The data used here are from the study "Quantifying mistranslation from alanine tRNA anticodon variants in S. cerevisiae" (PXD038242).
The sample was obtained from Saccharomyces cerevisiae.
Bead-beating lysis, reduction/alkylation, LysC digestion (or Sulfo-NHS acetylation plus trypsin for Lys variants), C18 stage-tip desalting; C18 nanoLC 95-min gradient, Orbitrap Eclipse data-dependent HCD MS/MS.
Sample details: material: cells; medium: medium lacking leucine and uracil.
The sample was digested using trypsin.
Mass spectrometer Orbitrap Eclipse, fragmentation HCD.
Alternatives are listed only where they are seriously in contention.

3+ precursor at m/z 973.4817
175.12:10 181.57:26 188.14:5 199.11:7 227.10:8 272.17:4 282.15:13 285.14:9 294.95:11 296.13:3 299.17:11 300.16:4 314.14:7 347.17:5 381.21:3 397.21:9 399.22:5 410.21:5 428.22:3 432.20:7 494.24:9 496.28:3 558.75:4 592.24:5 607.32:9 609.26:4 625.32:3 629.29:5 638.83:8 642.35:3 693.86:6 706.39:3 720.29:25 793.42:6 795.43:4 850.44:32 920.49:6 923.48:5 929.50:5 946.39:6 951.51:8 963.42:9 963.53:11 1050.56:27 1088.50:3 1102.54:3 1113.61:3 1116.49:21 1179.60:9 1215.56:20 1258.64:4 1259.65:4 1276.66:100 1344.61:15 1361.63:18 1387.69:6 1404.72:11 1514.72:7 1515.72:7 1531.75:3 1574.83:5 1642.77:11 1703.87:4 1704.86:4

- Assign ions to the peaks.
  - 175.12: y1
- 347.17: y3
- 494.24: y4
- 607.32: y5
- 706.39: y6
- 793.42: y7
- 850.44: y8
- 963.53: y9
- 1050.56: y10
- 1179.60: y11
- 1276.66: y12
- 638.83: y12++
- 1404.72: y13
- 1574.83: y14
- 1703.87: y15
- 285.14: b2
- 432.20: b3
- 592.24: b4
- 720.29: b5
- 946.39: b7
- 1116.49: b8
- 558.75: b8++
- 1215.56: b9
- 1344.61: b10
- 1514.72: b11
- 1642.77: b12
- 1258.64: y12-H2O
- 1387.69: y13-NH3
- 693.86: y13-H2O++
- 1088.50: a8
- 199.11: internal-PE-CO
- 227.10: internal-PE
- 282.15: internal-EK(+42.01)-H2O
- 296.13: internal-PES-H2O
- 299.17: internal-K(+42.01)Q
- 300.16: internal-EK(+42.01)
- 314.14: internal-PES
- 381.21: internal-EK(+42.01)V-H2O
- 397.21: internal-PEK(+42.01)
- 399.22: internal-EK(+42.01)V
- 410.21: internal-EK(+42.01)Q-H2O
- 428.22: internal-EK(+42.01)Q
- 496.28: internal-PEK(+42.01)V
- 625.32: internal-PEK(+42.01)VE
- 795.43: internal-PEK(+42.01)VEK(+42.01)
- 1259.65: y12-H2O isotope
- 1515.72: b11 isotope
- 1704.86: y15 isotope

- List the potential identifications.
  FHFC(+57.02)QPEK(+42.01)VEK(+42.01)QPESLGSVIFGDR, fairly confident

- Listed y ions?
  y1, y3, y4, y5, y6, y7, y8, y9, y10, y11, y12, y13, y14 and y15.

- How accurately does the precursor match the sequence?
  m/z (calc) = 973.4762; error = +5.6 ppm.